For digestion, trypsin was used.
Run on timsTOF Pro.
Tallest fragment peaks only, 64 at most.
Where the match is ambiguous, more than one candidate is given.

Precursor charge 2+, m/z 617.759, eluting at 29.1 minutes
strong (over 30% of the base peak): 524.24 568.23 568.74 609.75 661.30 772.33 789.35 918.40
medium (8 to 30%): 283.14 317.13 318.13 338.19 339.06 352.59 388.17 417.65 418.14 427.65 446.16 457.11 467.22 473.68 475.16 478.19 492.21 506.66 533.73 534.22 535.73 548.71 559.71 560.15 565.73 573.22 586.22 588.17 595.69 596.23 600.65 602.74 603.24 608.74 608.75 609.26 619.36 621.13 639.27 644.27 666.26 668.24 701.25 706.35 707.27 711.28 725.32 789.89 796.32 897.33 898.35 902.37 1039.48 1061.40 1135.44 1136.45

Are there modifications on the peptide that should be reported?
Yes (carbamidomethylation on C3).

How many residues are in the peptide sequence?
The peptide is 10 residues long.

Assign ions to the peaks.
317.13 [b3+], 418.14 [C[Carbamidomethyl]EQ internal], 446.16 [b4+], 467.22 [y3+], 475.16 [GC[Carbamidomethyl]EQ internal], 524.24 [y4+], 559.71 [y9-NH3++], 568.23 [y9++], 608.75 [p-H2O++], 609.26 [p-H2O++ iso1], 644.27 [y5-NH3+], 661.30 [y5+], 711.28 [b6+], 772.33 [y6-NH3+], 789.35 [y6+], 897.33 [b8+], 918.40 [y7+], 1061.40 [y8-NH3+], 1135.44 [y9+]

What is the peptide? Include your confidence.
VGC[Carbamidomethyl]EQHGEYR
Chance of being right: 99%

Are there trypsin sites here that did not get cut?
Count: 0.

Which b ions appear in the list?
b3, b4, b6 and b8.

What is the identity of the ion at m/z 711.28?
m/z 711.28 is labelled b6+, which refers to the first 6 residues (VGCEQH), charge 1+.